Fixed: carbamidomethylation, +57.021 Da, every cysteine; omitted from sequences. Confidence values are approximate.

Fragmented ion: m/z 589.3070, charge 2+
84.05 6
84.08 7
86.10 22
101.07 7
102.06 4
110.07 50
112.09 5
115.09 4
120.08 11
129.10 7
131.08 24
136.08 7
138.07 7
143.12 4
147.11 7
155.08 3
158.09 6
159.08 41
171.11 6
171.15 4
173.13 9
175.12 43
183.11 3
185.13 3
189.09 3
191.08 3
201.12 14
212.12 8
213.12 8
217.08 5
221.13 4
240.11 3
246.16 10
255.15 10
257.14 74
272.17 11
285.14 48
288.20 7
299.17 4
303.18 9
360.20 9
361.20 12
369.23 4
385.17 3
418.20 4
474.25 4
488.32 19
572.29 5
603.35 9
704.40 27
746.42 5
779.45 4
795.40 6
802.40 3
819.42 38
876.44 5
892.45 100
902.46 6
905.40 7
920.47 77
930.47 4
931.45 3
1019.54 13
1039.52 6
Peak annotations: 175.12 (y1 +R); 288.20 (y2 +I); 488.32 (y4 +TV); 603.35 (y5 +D); 704.40 (y6 +T); 819.42 (y7 +D); 920.47 (y8 +T); 1019.54 (y9 +V); 159.08 (b2 +SA); 158.09 (y1-NH3); 802.40 (y7-NH3); 902.46 (y8-H2O); 131.08 (a2); 86.10 (immonium L/I); 112.09 (immonium R-NH3)
Peptide: SAVTDTDTVIR
Posterior probability: 99%
Calculated mass: 1176.5986 Da
Error: +0.7 ppm
Bonds covered: 8 of 10
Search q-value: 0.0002
Protein match: Tryptophan--tRNA ligase (trpS2, A0ABY3YZN8)
Protein positions: 229-239

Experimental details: The sample was sourced from Streptomyces rimosus subsp. rimosus. The sample: material: cells. The enzyme used for digestion was trypsin. Spectra were acquired on Q Exactive HF. Peaks come from MaxQuant's processed lists, in which most multiply charged fragments are given as 1+.